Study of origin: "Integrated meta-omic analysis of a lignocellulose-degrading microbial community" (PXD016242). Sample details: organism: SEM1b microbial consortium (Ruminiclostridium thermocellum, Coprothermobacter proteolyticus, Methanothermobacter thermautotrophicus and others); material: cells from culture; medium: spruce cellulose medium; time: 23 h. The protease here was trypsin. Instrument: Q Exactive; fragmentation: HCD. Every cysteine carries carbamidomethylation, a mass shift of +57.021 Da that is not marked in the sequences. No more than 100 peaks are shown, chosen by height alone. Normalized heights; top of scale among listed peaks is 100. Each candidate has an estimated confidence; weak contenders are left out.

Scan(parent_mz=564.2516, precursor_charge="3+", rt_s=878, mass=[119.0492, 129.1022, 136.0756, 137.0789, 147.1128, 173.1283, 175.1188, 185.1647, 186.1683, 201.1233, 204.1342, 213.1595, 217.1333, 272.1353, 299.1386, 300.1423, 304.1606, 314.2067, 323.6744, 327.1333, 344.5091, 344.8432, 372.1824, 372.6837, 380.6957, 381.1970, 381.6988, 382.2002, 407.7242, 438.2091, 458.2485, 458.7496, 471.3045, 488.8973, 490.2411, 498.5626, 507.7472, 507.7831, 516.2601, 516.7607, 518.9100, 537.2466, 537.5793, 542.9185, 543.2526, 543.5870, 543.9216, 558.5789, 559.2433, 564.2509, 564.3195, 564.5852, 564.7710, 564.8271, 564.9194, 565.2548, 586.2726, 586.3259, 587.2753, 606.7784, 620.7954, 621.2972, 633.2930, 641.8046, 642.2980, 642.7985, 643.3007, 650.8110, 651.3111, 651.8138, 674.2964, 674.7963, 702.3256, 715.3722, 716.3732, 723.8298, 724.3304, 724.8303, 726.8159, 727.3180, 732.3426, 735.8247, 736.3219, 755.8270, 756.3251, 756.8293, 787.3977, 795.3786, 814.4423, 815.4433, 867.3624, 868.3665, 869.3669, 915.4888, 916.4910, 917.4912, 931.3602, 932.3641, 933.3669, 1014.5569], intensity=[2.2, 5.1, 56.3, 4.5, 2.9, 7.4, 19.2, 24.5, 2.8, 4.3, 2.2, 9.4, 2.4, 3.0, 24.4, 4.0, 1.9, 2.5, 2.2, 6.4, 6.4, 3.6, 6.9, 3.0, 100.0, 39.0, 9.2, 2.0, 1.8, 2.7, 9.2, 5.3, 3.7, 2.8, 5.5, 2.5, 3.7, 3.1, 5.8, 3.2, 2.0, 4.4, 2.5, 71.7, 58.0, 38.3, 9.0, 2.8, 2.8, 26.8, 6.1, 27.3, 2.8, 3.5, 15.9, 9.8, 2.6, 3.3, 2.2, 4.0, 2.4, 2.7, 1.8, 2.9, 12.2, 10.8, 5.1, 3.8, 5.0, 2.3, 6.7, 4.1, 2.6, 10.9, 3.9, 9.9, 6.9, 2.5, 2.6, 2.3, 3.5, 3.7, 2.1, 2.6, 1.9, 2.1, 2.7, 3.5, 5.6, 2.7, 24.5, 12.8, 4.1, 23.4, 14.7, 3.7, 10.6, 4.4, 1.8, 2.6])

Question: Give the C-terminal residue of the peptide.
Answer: Arginine, i.e. R.

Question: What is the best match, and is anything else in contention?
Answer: YYAM[Oxidation]DRDNRWER
Match probability: 0.99

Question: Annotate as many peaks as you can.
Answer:
175.1188 y1
304.1606 y2
490.2411 y3
323.6744 y4²⁺
380.6957 y5²⁺
438.2091 y6²⁺
516.2601 y7²⁺
327.1333 b2
931.3602 b7
372.1824 y5-NH3²⁺
507.7472 y7-NH3²⁺
674.2964 y10-NH3²⁺
755.8270 y11-NH3²⁺
867.3624 b7-CH4SO
299.1386 a2
542.9185 prec-CH4SO³⁺
558.5789 prec-NH3³⁺
564.2509 prec³⁺
272.1353 int. DR
586.2726 int. NRWE
136.0756 imm Y
137.0789 imm Y isotope
300.1423 a2 isotope
372.6837 y5-NH3²⁺ isotope
381.1970 y5²⁺ isotope
381.6988 y5²⁺ 2nd isotope
382.2002 y5²⁺ 3rd isotope
516.7607 y7²⁺ isotope
543.2526 prec-CH4SO³⁺ isotope
543.5870 prec-CH4SO³⁺ 2nd isotope
543.9216 prec-CH4SO³⁺ 3rd isotope
564.5852 prec³⁺ isotope
564.9194 prec³⁺ 2nd isotope
565.2548 prec³⁺ 3rd isotope
674.7963 y10-NH3²⁺ isotope
756.3251 y11-NH3²⁺ isotope
756.8293 y11-NH3²⁺ 2nd isotope
868.3665 b7-CH4SO isotope
869.3669 b7-CH4SO 2nd isotope
932.3641 b7 isotope
933.3669 b7 2nd isotope

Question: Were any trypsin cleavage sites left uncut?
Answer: 2 found, after R6 and R9.

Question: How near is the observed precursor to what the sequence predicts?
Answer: The error is +0.7 ppm relative to the theoretical m/z of 564.2512.